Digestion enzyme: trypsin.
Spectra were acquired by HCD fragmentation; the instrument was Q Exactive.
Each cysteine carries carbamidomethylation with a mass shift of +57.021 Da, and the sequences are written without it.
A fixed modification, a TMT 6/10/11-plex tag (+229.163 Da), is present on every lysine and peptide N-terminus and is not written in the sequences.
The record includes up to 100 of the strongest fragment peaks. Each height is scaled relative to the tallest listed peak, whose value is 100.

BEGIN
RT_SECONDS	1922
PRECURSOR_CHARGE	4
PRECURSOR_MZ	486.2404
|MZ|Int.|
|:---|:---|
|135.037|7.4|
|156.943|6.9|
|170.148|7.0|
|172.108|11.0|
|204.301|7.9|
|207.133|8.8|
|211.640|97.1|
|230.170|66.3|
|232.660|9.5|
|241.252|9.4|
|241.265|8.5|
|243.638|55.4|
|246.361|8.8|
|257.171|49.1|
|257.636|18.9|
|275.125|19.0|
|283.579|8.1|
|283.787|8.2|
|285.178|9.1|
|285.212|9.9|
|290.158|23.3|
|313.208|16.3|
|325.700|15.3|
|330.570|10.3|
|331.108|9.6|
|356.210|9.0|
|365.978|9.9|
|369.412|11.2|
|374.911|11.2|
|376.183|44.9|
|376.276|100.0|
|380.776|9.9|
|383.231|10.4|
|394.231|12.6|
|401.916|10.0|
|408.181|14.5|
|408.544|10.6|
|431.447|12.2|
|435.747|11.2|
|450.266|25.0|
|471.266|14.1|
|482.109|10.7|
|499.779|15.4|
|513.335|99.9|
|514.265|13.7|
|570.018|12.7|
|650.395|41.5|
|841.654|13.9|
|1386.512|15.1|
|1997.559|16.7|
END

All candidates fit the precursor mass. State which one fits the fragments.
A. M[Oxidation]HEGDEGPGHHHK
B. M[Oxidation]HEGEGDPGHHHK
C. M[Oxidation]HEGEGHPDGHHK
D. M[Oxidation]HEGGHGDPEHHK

Answer A: M[Oxidation]HEGDEGPGHHHK. b and y ions matched in the spectrum: 11 for A, 9 for B, 7 for C and 7 for D.

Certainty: very high
Peak assignments: 230.170 is cleaved tag; 257.171 is y2++; 257.636 is b2++; 325.700 is y3++; 376.276 is y1; 394.231 is y4++; 408.181 is b5++; 450.266 is b2-CH4SO; 471.266 is y6++; 499.779 is y7++; 513.335 is y2; 514.265 is b2; 650.395 is y3